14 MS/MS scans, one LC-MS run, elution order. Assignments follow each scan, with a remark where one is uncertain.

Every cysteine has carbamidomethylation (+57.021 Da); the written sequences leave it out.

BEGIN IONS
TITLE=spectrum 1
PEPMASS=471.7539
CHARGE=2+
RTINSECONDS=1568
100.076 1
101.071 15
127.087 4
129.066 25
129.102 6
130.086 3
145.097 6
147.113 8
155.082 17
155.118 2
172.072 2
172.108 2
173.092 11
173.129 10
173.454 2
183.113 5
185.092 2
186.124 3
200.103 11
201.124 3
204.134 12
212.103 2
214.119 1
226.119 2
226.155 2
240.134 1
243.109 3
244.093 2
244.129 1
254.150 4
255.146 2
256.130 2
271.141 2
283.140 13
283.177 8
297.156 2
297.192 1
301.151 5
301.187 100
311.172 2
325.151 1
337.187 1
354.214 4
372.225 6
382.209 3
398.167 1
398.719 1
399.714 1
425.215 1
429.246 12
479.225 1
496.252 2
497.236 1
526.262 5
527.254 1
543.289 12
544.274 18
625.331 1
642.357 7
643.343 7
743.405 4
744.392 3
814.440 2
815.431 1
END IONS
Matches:
1. GAATVNGAPGK - 99%
Bond coverage: 9 of 10
Peak annotations: 101.07 = a2, 127.09 = int(PG-CO), 129.07 = b2, 129.10 = y1-H2O, 130.09 = y1-NH3, 145.10 = int(AT-CO), 147.11 = y1, 155.08 = int(PG), 172.07 = int(NG), 172.11 = a3, 173.09 = int(AT), 173.13 = int(TV-CO), 183.11 = int(TV-H2O), 186.12 = y2-H2O, 200.10 = b3, 201.12 = int(TV), 204.13 = y2, 214.12 = int(VN), 226.12 = int(GAP), 243.11 = int(NGA), 244.13 = int(AAT), 271.14 = int(VNG), 283.14 = b4-H2O, 283.18 = y3-H2O, 301.15 = b4, 301.19 = y3, 354.21 = y4-H2O, 372.23 = y4, 382.21 = b5-H2O, 398.72 = y9-H2O++, 429.25 = y5, 496.25 = b6-H2O, 497.24 = b6-NH3, 526.26 = y6-NH3, 543.29 = y6, 625.33 = y7-NH3, 642.36 = y7, 743.41 = y8, 814.44 = y9

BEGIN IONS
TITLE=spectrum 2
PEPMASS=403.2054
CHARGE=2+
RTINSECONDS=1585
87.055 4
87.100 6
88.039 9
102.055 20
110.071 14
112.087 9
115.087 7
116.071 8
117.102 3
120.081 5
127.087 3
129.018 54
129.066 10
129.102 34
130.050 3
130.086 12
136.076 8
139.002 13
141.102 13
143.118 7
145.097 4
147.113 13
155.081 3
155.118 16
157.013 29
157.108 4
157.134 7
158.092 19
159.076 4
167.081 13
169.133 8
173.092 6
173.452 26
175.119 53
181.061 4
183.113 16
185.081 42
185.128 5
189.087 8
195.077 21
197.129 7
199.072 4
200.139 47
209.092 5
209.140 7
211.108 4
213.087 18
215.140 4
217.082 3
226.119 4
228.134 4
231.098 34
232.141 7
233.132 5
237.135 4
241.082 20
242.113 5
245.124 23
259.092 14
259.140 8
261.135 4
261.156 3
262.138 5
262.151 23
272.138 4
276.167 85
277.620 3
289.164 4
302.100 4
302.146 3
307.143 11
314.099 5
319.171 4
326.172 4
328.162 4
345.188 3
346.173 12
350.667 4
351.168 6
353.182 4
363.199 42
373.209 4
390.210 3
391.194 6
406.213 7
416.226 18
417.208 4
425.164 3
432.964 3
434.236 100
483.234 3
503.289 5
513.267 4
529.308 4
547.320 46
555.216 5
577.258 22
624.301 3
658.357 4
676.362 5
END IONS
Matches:
1. EEIATSR - 99%
Bond coverage: 6 of 6
Peak annotations: 102.06 = a1, 112.09 = immonium R-NH3, 157.11 = y1-H2O, 158.09 = y1-NH3, 175.12 = y1, 231.10 = a2, 241.08 = b2-H2O, 245.12 = y2-NH3, 259.09 = b2, 262.15 = y2, 345.19 = y3-H2O, 346.17 = y3-NH3, 363.20 = y3, 373.21 = int(IATS), 416.23 = y4-H2O, 417.21 = y4-NH3, 434.24 = y4, 529.31 = y5-H2O, 547.32 = y5, 658.36 = y6-H2O, 676.36 = y6

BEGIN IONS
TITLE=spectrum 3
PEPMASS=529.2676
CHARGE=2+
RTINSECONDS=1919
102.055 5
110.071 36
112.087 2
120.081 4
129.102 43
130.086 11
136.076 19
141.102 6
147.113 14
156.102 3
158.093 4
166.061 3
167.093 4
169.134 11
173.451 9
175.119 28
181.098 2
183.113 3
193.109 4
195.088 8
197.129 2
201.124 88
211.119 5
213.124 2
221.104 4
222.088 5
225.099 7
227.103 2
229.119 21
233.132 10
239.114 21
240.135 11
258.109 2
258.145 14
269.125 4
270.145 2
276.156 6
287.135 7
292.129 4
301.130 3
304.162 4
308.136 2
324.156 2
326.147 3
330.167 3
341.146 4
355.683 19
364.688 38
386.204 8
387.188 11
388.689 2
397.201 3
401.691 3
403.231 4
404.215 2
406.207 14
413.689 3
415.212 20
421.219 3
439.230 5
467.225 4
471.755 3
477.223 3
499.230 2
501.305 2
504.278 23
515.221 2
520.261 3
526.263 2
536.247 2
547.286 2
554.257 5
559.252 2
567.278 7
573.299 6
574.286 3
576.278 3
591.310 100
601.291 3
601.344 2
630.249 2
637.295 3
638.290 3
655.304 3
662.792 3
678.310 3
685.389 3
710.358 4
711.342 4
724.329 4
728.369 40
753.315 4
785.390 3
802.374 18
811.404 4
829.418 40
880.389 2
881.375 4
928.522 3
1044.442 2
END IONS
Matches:
1. DITHSTVER - 99%
Bond coverage: 8 of 8
Peak annotations: 102.06 = immonium E, 110.07 = immonium H, 112.09 = immonium R-NH3, 158.09 = y1-NH3, 175.12 = y1, 201.12 = a2, 211.12 = int(TH-CO), 221.10 = int(TH-H2O), 225.10 = int(HS), 229.12 = b2, 239.11 = int(TH), 287.14 = y2-NH3, 304.16 = y2, 308.14 = int(THS-H2O), 326.15 = int(THS), 330.17 = b3, 355.68 = y6-H2O++, 364.69 = y6++, 386.20 = y3-NH3, 403.23 = y3, 406.21 = y7-H2O++, 415.21 = y7++, 439.23 = a4, 467.23 = b4, 471.76 = y8++, 504.28 = y4, 520.26 = parent-H2O++, 526.26 = a5, 536.25 = b5-H2O, 554.26 = b5, 573.30 = y5-H2O, 574.29 = y5-NH3, 591.31 = y5, 637.30 = b6-H2O, 655.30 = b6, 710.36 = y6-H2O, 711.34 = y6-NH3, 728.37 = y6, 811.40 = y7-H2O, 829.42 = y7

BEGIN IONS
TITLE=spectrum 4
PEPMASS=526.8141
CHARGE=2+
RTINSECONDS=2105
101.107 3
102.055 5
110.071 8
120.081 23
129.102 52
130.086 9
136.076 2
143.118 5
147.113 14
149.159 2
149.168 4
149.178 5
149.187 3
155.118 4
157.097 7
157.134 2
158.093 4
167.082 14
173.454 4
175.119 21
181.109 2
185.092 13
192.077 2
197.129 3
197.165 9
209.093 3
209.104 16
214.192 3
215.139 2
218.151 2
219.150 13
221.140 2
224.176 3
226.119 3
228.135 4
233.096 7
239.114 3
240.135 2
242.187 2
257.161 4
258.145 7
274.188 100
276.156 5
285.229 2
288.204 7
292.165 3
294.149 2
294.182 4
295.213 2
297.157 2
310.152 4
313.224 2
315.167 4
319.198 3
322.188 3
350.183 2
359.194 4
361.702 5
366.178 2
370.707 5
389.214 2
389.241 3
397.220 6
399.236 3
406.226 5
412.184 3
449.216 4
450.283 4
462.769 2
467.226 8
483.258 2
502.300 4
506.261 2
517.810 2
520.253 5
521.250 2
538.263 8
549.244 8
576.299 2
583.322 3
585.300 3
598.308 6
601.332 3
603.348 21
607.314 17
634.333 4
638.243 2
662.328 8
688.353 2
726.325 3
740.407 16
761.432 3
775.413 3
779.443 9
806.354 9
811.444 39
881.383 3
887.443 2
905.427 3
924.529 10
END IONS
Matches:
1. KIAHTLDVR - 99%
Bond coverage: 8 of 8
Peak annotations: 101.11 = a1, 110.07 = immonium H, 158.09 = y1-NH3, 175.12 = y1, 181.11 = int(AH-CO), 197.13 = int(TL-H2O), 209.10 = int(AH), 214.19 = a2, 215.14 = int(TL), 224.18 = b2-H2O, 239.11 = int(HT), 242.19 = b2, 257.16 = y2-NH3, 274.19 = y2, 285.23 = a3, 295.21 = b3-H2O, 310.15 = int(AHT), 313.22 = b3, 322.19 = int(IAH), 361.70 = y6-H2O++, 370.71 = y6++, 389.21 = y3, 397.22 = y7-H2O++, 406.23 = y7++, 450.28 = b4, 462.77 = y8++, 467.23 = int(HTLD), 502.30 = y4, 517.81 = parent-H2O++, 603.35 = y5, 740.41 = y6, 761.43 = b7-H2O, 779.44 = b7, 811.44 = y7, 924.53 = y8

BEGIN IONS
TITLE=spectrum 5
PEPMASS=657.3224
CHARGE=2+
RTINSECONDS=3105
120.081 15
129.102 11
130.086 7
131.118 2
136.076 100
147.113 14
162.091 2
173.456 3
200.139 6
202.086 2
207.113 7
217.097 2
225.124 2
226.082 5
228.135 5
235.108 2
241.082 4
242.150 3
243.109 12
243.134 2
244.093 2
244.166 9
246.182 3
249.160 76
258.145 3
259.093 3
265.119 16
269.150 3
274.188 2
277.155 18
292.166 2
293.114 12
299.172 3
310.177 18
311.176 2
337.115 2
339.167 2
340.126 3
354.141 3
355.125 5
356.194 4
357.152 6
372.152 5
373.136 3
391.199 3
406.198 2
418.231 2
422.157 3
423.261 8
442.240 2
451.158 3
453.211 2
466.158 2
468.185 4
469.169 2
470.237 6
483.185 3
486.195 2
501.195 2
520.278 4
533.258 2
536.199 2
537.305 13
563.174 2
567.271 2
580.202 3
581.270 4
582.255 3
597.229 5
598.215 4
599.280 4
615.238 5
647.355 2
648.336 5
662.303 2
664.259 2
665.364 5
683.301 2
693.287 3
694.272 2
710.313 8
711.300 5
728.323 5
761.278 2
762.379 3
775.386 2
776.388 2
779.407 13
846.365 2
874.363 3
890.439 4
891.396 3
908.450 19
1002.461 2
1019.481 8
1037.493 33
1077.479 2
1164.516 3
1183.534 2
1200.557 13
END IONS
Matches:
1. IYEENQNLYK - 99%
Bond coverage: 9 of 9
Peak annotations: 129.10 = y1-H2O, 130.09 = y1-NH3, 136.08 = immonium Y, 147.11 = y1, 200.14 = int(NL-CO), 226.08 = int(EN-H2O), 228.14 = int(NL), 241.08 = int(EE-H2O), 243.11 = int(NQ), 244.09 = int(EN), 249.16 = a2, 259.09 = int(EE), 265.12 = int(YE-CO), 277.16 = b2, 292.17 = y2-H2O, 293.11 = int(YE), 310.18 = y2, 354.14 = int(ENQ-H2O), 355.13 = int(EEN-H2O), 356.19 = int(QNL), 357.15 = int(NQN), 372.15 = int(ENQ), 373.14 = int(EEN), 391.20 = int(NLY), 406.20 = b3, 422.16 = int(YEE), 423.26 = y3, 470.24 = int(NQNL), 486.20 = int(ENQN), 501.20 = int(EENQ), 520.28 = y4-NH3, 536.20 = int(YEEN), 537.31 = y4, 648.34 = y5-NH3, 665.36 = y5, 762.38 = y6-NH3, 779.41 = y6, 874.36 = b7-NH3, 890.44 = y7-H2O, 908.45 = y7, 1019.48 = y8-H2O, 1037.49 = y8, 1183.53 = y9-NH3, 1200.56 = y9

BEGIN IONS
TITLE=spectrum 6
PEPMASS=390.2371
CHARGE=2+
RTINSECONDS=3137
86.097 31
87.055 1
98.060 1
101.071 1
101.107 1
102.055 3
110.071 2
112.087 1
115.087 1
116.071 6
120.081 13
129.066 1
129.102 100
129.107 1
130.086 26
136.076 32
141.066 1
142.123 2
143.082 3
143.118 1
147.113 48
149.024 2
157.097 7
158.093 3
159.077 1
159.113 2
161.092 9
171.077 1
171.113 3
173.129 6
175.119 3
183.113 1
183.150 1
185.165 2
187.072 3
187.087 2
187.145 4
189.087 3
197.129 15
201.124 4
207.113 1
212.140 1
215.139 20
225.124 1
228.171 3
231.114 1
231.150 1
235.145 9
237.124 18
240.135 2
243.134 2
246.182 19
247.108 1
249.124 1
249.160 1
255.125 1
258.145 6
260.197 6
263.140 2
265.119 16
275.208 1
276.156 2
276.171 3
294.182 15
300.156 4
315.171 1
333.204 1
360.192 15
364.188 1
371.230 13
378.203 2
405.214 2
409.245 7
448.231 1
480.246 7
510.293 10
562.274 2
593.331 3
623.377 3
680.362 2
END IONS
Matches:
1. GVITYVK - 99%
Bond coverage: 5 of 6
Peak annotations: 86.10 = immonium L/I, 101.11 = immonium K, 129.10 = a2, 130.09 = y1-NH3, 136.08 = immonium Y, 147.11 = y1, 157.10 = b2, 187.15 = int(IT-CO), 197.13 = int(IT-H2O), 215.14 = int(IT), 228.17 = y2-H2O, 235.15 = int(YV-CO), 237.12 = int(TY-CO), 246.18 = y2, 247.11 = int(TY-H2O), 263.14 = int(YV), 265.12 = int(TY), 360.19 = int(ITY-H2O), 364.19 = int(TYV), 371.23 = b4, 378.20 = int(ITY), 409.25 = y3, 510.29 = y4, 623.38 = y5

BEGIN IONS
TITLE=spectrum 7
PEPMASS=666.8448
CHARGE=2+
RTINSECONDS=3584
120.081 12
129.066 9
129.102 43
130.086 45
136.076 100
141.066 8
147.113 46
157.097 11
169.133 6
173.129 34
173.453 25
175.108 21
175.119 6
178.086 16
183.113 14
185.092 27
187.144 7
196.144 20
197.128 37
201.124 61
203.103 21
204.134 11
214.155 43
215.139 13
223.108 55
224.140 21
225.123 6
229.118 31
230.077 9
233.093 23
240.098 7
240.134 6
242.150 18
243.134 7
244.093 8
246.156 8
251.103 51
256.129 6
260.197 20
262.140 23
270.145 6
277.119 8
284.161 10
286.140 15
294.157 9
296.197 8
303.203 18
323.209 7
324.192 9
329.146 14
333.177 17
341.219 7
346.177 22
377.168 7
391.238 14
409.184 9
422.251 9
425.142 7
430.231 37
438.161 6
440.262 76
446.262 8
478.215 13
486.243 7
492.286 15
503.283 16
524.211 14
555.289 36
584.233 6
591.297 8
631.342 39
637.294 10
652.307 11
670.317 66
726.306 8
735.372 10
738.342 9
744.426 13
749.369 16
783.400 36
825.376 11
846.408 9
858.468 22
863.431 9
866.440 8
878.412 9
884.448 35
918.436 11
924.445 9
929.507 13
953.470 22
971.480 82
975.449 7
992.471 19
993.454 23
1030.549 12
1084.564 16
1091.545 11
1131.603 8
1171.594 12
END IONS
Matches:
1. QLVEQNETMLK - 99%
Bond coverage: 8 of 10
Peak annotations: 129.10 = y1-H2O, 130.09 = y1-NH3, 147.11 = y1, 214.16 = a2, 224.14 = b2-H2O, 225.12 = b2-NH3, 242.15 = b2, 260.20 = y2, 323.21 = b3-H2O, 324.19 = b3-NH3, 341.22 = b3, 391.24 = y3, 492.29 = y4, 735.37 = y6, 846.41 = y7-NH3, 863.43 = y7, 924.45 = b8-H2O, 975.45 = y8-NH3, 992.47 = y8, 1091.55 = y9
Likely also present: TTTTANIGAGLADK/2 at m/z 667.35, with 203.10 = b2, 262.14 = y2, 333.18 = y3, 446.26 = y4, 503.28 = y5, 631.34 = y7, 744.43 = y8, 858.47 = y9, 929.51 = y10, 1030.55 = y11, 1131.60 = y12

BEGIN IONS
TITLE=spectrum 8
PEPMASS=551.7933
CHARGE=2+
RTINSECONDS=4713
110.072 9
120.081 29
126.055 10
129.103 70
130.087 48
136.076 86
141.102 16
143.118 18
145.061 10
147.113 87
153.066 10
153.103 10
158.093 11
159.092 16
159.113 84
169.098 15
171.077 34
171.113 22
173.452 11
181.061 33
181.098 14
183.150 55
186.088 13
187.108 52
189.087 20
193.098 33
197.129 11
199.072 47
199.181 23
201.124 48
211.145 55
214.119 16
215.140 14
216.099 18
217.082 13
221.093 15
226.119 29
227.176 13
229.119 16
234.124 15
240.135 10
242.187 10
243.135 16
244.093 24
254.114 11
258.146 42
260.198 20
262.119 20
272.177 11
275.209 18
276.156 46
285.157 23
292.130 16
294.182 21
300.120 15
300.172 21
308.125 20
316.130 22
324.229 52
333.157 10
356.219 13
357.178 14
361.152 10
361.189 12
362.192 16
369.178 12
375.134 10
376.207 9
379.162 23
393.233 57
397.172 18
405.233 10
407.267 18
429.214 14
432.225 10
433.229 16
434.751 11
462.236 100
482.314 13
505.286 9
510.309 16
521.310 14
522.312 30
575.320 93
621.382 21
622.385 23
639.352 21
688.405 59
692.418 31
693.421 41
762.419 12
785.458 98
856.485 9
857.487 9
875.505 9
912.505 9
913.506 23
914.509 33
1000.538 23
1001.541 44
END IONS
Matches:
1. ESTPLLWEK - 99%
Bond coverage: 7 of 8
Peak annotations: 129.10 = y1-H2O, 130.09 = y1-NH3, 147.11 = y1, 159.09 = immonium W, 189.09 = a2, 199.07 = b2-H2O, 217.08 = b2, 258.15 = y2-H2O, 276.16 = y2, 300.12 = b3-H2O, 324.23 = int(PLL), 393.23 = y6++, 397.17 = b4-H2O, 429.21 = int(LWE), 434.75 = y7-H2O++, 462.24 = y3, 510.31 = int(PLLW), 575.32 = y4, 639.35 = int(PLLWE), 688.41 = y5, 785.46 = y6

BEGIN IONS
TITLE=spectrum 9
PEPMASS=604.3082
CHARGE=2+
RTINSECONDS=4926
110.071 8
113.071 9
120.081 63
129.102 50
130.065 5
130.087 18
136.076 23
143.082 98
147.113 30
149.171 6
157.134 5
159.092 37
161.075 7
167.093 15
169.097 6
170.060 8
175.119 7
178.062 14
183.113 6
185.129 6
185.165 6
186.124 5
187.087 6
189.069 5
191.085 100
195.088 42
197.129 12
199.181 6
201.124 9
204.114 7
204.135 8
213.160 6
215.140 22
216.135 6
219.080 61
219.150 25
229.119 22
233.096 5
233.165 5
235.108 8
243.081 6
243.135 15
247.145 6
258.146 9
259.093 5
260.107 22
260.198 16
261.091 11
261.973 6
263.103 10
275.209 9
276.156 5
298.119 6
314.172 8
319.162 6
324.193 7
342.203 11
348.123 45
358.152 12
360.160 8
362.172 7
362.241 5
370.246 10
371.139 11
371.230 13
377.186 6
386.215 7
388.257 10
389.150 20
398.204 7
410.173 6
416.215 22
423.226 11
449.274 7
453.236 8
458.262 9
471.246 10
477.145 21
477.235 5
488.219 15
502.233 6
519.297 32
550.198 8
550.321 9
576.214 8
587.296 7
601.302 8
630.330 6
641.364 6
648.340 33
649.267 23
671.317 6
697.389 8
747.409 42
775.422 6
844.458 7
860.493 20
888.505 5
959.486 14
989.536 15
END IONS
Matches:
1. SMEIVEMQIK - 99%
Bond coverage: 8 of 9
Peak annotations: 129.10 = y1-H2O, 130.09 = y1-NH3, 147.11 = y1, 191.09 = a2, 219.08 = b2, 260.20 = y2, 324.19 = int(EIV-H2O), 342.20 = int(EIV), 348.12 = b3, 360.16 = int(VEM), 370.25 = y3-H2O, 371.14 = int(EMQ-H2O), 371.23 = y3-NH3, 388.26 = y3, 389.15 = int(EMQ), 471.25 = int(EIVE), 488.22 = int(VEMQ), 502.23 = int(EMQI), 519.30 = y4, 630.33 = y5-H2O, 648.34 = y5, 747.41 = y6, 860.49 = y7, 989.54 = y8

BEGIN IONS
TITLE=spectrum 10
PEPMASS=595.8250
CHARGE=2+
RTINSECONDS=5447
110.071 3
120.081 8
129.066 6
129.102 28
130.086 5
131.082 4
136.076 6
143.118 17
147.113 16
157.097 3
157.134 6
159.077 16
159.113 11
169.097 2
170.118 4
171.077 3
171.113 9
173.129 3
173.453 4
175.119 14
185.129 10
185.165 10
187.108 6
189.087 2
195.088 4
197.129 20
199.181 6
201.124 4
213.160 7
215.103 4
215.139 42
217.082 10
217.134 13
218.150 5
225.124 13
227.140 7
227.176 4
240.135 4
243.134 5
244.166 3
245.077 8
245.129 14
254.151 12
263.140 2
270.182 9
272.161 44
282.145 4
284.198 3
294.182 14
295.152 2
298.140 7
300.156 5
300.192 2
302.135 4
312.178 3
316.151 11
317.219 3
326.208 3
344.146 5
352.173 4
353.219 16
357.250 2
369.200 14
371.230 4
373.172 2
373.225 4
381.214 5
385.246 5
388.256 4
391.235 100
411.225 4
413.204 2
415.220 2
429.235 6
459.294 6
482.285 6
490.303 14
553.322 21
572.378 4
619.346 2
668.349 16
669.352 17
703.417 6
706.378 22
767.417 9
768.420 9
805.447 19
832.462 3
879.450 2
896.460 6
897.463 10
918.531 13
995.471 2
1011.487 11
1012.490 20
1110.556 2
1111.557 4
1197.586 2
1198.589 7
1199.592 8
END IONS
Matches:
1. GLTSEMIAAVAK - 99%
Bond coverage: 10 of 11
Peak annotations: 129.10 = y1-H2O, 130.09 = y1-NH3, 143.12 = a2, 147.11 = y1, 171.11 = b2, 201.12 = y2-NH3, 218.15 = y2, 244.17 = a3, 254.15 = b3-H2O, 272.16 = b3, 300.19 = y3-NH3, 317.22 = y3, 371.23 = y4-NH3, 388.26 = y4, 459.29 = y5, 572.38 = y6, 703.42 = y7, 832.46 = y8

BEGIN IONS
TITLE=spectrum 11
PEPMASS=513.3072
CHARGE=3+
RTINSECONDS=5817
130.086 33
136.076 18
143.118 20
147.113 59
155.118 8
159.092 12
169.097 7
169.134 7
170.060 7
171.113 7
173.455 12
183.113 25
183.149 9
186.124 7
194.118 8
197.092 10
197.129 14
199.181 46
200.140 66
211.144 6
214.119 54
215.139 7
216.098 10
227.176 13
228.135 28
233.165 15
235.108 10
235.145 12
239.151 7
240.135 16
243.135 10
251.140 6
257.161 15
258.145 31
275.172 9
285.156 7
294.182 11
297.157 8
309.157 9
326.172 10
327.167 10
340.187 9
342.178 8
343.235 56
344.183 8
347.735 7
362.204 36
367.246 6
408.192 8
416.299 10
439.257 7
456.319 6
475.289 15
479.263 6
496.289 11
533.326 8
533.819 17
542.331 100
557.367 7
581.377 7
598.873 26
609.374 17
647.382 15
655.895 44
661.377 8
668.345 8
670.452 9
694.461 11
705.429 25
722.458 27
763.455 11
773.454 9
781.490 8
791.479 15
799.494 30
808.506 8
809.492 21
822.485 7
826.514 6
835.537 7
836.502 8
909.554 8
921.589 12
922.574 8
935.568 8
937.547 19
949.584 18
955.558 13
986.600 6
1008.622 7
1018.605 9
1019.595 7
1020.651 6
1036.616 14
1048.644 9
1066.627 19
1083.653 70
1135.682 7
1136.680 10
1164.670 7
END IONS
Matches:
1. GAVNLPLREILSQK - 99%
Bond coverage: 9 of 13
Peak annotations: 130.09 = y1-NH3, 147.11 = y1, 200.14 = a3, 228.14 = b3, 257.16 = y2-H2O, 258.15 = y2-NH3, 275.17 = y2, 285.16 = int(AVN), 342.18 = b4, 362.20 = y3, 367.25 = int(PLR), 475.29 = y4, 496.29 = int(PLRE), 533.33 = y9-H2O++, 533.82 = y9-NH3++, 542.33 = y9++, 598.87 = y10++, 609.37 = int(PLREI), 655.90 = y11++, 705.43 = y12++, 722.46 = int(PLREIL), 986.60 = y8, 1066.63 = y9-NH3, 1083.65 = y9

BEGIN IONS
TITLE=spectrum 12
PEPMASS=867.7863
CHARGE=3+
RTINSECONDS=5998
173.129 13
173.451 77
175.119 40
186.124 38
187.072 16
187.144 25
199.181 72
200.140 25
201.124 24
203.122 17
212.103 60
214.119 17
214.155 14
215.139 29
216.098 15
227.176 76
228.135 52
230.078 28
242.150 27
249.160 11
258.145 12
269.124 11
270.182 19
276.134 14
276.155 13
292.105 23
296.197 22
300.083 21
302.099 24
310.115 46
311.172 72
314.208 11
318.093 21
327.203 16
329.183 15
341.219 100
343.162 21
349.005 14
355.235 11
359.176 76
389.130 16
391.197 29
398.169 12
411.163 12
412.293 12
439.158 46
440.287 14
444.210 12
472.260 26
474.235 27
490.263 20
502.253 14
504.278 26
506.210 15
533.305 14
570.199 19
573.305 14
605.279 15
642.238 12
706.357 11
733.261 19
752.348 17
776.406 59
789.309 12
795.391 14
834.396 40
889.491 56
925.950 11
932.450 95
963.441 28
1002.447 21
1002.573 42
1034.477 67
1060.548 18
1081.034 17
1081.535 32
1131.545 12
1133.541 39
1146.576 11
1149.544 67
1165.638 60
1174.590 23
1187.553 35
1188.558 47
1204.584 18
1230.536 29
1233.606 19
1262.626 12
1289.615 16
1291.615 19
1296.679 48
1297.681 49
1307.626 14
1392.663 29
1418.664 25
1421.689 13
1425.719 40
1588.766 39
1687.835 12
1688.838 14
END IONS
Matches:
1. ILNVPNVYVGIEDNKPEAIESMR at M+1 - 80%
2. ILNVPDVYVGIEDNKPEAIESMR - 5%
Peak annotations under the best match: 175.12 = y1, 199.18 = a2, 227.18 = b2, 341.22 = b3, 412.29 = a4, 440.29 = b4, 706.36 = y6, 925.95 = y16++, 932.45 = y8, 1060.55 = y9, 1081.03 = y19++, 1081.54 = y19++ 13C, 1174.59 = y10, 1289.62 = y11, 1418.66 = y12, 1588.77 = y14, 1687.84 = y15, 1688.84 = y15 13C

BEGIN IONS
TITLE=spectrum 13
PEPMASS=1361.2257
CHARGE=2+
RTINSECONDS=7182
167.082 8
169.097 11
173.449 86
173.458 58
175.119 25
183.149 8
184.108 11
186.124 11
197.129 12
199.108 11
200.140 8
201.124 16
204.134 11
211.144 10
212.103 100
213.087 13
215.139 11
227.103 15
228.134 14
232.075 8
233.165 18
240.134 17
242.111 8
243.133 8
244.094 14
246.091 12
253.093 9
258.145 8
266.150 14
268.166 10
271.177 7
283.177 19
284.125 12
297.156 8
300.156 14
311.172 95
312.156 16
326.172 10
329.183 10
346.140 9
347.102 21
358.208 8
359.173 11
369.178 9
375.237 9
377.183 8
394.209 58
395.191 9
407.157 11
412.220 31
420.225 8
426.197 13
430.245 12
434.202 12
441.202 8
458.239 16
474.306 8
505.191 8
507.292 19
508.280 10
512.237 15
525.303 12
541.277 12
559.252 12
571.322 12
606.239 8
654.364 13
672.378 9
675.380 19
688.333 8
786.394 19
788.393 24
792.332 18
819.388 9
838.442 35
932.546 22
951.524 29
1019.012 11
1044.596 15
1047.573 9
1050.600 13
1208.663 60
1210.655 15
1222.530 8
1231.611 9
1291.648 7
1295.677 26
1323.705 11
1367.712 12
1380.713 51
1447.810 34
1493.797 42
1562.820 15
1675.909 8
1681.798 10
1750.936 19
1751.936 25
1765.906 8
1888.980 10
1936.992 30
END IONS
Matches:
1. IFPNVTIGEGSIIGDGTVIYSNVSIR - 99%
Bond coverage: 16 of 25
Peak annotations: 175.12 = y1, 233.17 = a2, 240.13 = int(GSI-H2O), 244.09 = int(GEG), 258.15 = int(GSI), 271.18 = y2-NH3, 300.16 = int(IGE), 311.17 = int(PNV), 358.21 = b3, 359.17 = int(FPN), 375.24 = y3, 412.22 = int(PNVT), 458.24 = int(FPNV), 474.31 = y4, 525.30 = int(PNVTI), 571.32 = b5, 654.36 = b6-H2O, 672.38 = b6, 675.38 = y6, 838.44 = y7, 951.52 = y8, 1050.60 = y9, 1208.66 = y11, 1210.66 = b12-H2O, 1295.68 = y25-H2O++, 1323.71 = y12, 1380.71 = y13, 1493.80 = y14, 1675.91 = y16-H2O, 1750.94 = y17, 1751.94 = y17 13C, 1936.99 = y19

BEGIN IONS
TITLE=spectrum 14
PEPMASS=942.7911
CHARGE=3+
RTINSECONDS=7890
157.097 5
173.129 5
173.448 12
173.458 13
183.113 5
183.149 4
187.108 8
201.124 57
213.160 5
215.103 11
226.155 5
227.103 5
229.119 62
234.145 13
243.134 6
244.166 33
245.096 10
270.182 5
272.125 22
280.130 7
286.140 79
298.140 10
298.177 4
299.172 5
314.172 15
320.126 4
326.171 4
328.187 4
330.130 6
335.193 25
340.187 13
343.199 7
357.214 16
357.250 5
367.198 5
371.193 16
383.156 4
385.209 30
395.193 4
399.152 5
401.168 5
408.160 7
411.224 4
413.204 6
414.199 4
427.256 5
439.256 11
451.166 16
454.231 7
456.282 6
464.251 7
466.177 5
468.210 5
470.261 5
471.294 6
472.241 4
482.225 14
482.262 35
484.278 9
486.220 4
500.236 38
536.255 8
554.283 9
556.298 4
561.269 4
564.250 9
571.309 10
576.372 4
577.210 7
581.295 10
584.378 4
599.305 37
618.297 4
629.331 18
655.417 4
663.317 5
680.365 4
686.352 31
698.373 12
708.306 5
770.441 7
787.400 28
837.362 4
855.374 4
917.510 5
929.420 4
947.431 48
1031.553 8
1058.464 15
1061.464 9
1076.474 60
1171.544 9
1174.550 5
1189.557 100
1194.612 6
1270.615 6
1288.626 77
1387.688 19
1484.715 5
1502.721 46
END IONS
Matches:
1. MGFDIVDGPEIETVEYNFDALNIPK - 90%
Bond coverage: 14 of 24
Peak annotations: 226.16 = y2-H2O, 244.17 = y2, 357.25 = y3, 451.17 = b4, 471.29 = y4, 536.26 = a5, 564.25 = b5, 584.38 = y5, 655.42 = y6, 663.32 = b6, 770.44 = y7, 917.51 = y8, 1031.55 = y9, 1061.46 = b10, 1174.55 = b11, 1194.61 = y10

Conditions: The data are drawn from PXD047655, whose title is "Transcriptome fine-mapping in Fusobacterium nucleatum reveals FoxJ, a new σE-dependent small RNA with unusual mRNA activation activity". The origin of the sample is Fusobacterium nucleatum subsp. nucleatum ATCC 23726. The study maps transcript 5' and 3' ends in Fusobacterium nucleatum and characterises FoxJ, a sigma E-dependent small RNA. Proteomics compared cells overexpressing FoxJ from a plasmid with empty-plasmid controls, by analysis of an excised SDS gel band and by label-free total proteome analysis. Sample conditions: strain: ATCC 23726; material: cells; genome: NZ_CP028109.1. The digesting enzyme was trypsin. The mass spectrometer used was Orbitrap Fusion, with HCD as the fragmentation method.